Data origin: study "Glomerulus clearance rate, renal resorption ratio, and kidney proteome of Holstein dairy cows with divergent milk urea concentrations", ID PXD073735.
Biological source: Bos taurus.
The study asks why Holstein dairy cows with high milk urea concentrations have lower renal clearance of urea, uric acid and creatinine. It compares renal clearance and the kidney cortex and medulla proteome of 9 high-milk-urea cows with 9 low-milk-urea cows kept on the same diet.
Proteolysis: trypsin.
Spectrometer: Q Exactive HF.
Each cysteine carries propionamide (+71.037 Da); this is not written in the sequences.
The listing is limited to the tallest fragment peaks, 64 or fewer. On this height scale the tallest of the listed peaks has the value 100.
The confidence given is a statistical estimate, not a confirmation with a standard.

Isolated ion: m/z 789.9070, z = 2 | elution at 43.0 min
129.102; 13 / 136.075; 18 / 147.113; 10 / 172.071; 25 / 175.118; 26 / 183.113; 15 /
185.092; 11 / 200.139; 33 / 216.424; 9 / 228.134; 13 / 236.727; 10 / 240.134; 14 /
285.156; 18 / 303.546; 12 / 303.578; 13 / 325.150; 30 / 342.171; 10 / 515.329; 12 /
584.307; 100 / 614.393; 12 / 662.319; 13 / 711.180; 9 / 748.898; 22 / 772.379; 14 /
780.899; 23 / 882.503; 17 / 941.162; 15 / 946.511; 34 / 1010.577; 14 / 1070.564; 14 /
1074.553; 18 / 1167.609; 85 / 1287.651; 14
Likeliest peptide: QVNYQGQM[+15.9949]VNLIR [99%]
Molecular formula: C67H111N21O21S | Monoisotopic mass: 1577.7984 Da | Share of listed intensity explained: 35% | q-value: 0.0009 | Taxon: Bos taurus | Neutral mass: 1577.799 Da | Stretches of unproven order: Q1-V2, G6-M8, N10-I12
Matched peaks:
* 175.118 = y1 +R
* 515.329 = y4 +NLI
* 614.393 = y5 +V
* 946.511 = y8 +GQM[+15.9949]
* 1074.553 = y9 +Q
* 228.134 = b2 +QV
* 342.171 = b3 +N
* 1010.577 = y9-64
* 325.150 = b3-17
* 200.139 = a2
* 780.899 = parent-18(2+)
* 136.075 = imm. Y